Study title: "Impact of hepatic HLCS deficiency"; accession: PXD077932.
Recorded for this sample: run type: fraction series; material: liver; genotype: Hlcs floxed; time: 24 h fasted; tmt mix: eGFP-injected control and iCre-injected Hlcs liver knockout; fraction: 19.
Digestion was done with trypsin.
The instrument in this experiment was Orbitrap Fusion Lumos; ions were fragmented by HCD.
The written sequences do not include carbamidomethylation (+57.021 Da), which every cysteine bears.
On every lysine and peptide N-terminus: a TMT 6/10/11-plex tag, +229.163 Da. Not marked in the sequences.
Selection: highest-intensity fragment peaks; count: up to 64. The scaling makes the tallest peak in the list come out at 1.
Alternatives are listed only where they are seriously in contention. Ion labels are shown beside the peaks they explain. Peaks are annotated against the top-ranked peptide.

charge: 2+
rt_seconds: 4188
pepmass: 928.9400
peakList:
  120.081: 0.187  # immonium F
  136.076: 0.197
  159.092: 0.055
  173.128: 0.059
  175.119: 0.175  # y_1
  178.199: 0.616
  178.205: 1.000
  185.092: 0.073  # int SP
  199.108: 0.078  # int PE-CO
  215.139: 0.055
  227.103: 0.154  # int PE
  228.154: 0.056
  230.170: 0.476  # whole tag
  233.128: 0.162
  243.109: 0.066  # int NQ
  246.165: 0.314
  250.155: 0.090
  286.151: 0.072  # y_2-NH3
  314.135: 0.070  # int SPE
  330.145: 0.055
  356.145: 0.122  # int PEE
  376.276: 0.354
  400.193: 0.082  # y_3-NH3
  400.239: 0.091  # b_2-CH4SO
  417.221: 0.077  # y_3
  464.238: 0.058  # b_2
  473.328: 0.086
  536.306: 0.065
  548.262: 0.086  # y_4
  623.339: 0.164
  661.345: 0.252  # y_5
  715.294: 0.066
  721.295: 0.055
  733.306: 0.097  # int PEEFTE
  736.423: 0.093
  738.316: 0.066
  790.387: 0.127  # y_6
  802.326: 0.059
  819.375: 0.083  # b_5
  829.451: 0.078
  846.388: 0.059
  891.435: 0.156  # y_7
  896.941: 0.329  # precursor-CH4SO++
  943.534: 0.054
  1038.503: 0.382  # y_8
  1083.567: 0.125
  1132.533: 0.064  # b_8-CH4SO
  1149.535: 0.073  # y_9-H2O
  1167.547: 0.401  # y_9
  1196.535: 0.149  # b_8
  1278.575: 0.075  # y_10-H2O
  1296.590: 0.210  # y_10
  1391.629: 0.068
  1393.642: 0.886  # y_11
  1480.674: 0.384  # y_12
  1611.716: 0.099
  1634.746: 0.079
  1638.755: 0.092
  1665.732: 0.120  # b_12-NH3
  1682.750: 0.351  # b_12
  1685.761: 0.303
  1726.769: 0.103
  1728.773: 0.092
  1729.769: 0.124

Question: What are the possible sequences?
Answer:
#1 M[+15.9949]SPEEFTEIMNQR	99%

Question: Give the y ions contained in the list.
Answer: y1, y3, y4, y5, y6, y7, y8, y9, y10, y11 and y12.